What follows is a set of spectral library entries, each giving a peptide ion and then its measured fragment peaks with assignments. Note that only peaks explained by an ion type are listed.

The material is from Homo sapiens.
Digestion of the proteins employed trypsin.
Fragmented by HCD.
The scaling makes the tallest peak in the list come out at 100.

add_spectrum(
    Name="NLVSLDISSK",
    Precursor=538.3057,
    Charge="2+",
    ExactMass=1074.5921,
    mz=[200.140, 228.134, 234.145, 316.151, 321.177, 327.204, 415.218, 429.235, 434.260, 549.286, 662.370, 749.404, 830.464, 848.473],
    height=[100, 32, 3, 3, 10, 20, 4, 3, 5, 3, 8, 77, 4, 81],
    ion=["a2", "b2", "y2", "internal SLD", "y3", "b3", "internal VSLD", "internal SLDI", "y4", "y5", "y6", "y7", "y8-H2O", "y8"]
)
Est. probability: 0.99

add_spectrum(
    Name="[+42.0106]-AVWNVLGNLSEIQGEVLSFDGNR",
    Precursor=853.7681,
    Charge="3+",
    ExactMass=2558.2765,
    mz=[101.072, 102.055, 120.081, 159.092, 172.072, 175.119, 185.129, 195.113, 199.071, 201.124, 213.124, 214.120, 217.082, 229.119, 242.150, 285.155, 301.129, 315.128, 346.184, 398.239, 399.201, 400.201, 461.210, 513.244, 608.283, 612.311, 695.312, 808.397, 907.466, 1093.519, 1204.559],
    height=[7, 9, 88, 55, 8, 35, 71, 8, 9, 27, 22, 6, 12, 12, 8, 11, 32, 7, 100, 5, 13, 25, 10, 47, 23, 68, 79, 47, 27, 64, 12],
    ion=["Imm-Q", "Imm-E", "Imm-F", "Imm-W", "internal GN", "y1", "a2", "b2-H2O", "internal SE-H2O", "internal LS", "b2", "internal NV", "internal SE", "internal EV", "internal IQ", "internal LGN", "internal WN", "internal QGE", "y3", "internal LGNL", "b3", "internal VWN", "y4", "b4", "y5", "b5", "y6", "y7", "y8", "y10", "y11-NH3"]
)
Est. probability: 0.99

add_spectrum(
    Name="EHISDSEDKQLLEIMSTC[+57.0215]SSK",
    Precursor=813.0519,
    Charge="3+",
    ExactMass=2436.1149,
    mz=[101.072, 102.056, 110.072, 129.103, 130.087, 147.114, 234.145, 249.098, 267.109, 321.179, 362.184, 380.193, 481.205, 564.243, 582.257, 669.288, 800.327, 913.414, 1041.455, 1042.453, 1155.532],
    height=[16, 5, 32, 100, 15, 20, 6, 82, 79, 6, 14, 37, 18, 6, 20, 32, 35, 28, 6, 34, 19],
    ion=["Imm-Q", "a1", "Imm-H", "y1-H2O", "y1-NH3", "y1", "y2", "b2-H2O", "b2", "y3", "b3-H2O", "b3", "y4", "b5-H2O", "b5", "b6", "y7", "y8", "b9", "y9", "y10"]
)
Est. probability: 0.90

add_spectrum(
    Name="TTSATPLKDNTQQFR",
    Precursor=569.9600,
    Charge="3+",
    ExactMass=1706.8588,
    mz=[101.071, 120.081, 131.082, 159.077, 175.108, 175.119, 183.149, 185.092, 203.103, 211.144, 272.124, 343.161, 450.246, 518.764, 563.958, 578.306, 615.320, 623.831, 665.350, 674.354, 700.867, 744.386, 753.389, 793.394, 803.911, 908.422, 1036.521, 1149.593, 1246.649],
    height=[8, 19, 12, 18, 70, 25, 13, 17, 48, 5, 19, 5, 10, 22, 9, 5, 10, 100, 11, 34, 5, 17, 64, 11, 10, 31, 22, 9, 10],
    ion=["Imm-Q", "Imm-F", "internal SA-CO", "internal SA", "a2", "y1", "internal PL-CO", "b2-H2O", "b2", "internal PL", "b3-H2O", "b4-H2O", "y3", "y8^2", "precursor-H2O^3", "y4", "y10-NH3^2", "y10^2", "y11-H2O^2", "y11^2", "y12-H2O^2", "y13-H2O^2", "y13^2", "y6", "y14^2", "y7", "y8", "y9", "y10"]
)
Est. probability: 0.99

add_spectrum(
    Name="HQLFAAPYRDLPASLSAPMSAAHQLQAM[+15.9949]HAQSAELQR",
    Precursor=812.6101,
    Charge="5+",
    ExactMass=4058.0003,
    mz=[110.072, 120.081, 169.097, 175.119, 248.115, 249.099, 256.130, 266.125, 361.199, 379.209, 416.262, 520.269, 526.279, 597.316, 616.343, 656.845, 668.353, 703.375, 740.891, 741.028, 741.362, 749.877, 775.401, 784.407, 831.434, 840.951, 841.451, 850.437, 854.433, 875.457, 882.437, 884.463, 902.471, 910.981, 916.451, 919.983, 996.988, 1039.528, 1079.037, 1111.034, 1148.578, 1149.084, 1190.069, 1190.569],
    height=[100, 3, 3, 8, 9, 27, 3, 78, 14, 16, 9, 4, 10, 8, 9, 11, 13, 21, 11, 12, 23, 10, 4, 14, 39, 6, 9, 8, 3, 11, 16, 8, 26, 14, 3, 18, 4, 8, 17, 39, 3, 8, 4, 7],
    ion=["Imm-H", "Imm-F", "internal AP", "y1", "b2-H2O", "b2-NH3", "internal PAS", "b2", "b3-H2O", "b3", "y3", "y9^2", "b4", "b5", "y5", "b11^2", "b6", "y6", "b13^2", "y20^3", "y13-NH3^2", "y13^2", "b14-H2O^2", "b14^2", "y7", "b15^2", "b15^2 13C", "y15-CH4SO^2", "b24^3", "b16-H2O^2", "y15^2", "b16^2", "y8", "b17-H2O^2", "y26^3", "b17^2", "y18^2", "y9", "y20-CH4SO^2", "y20^2", "b22^2", "b22^2 13C", "y22^2", "y22^2 13C"]
)
Est. probability: 0.99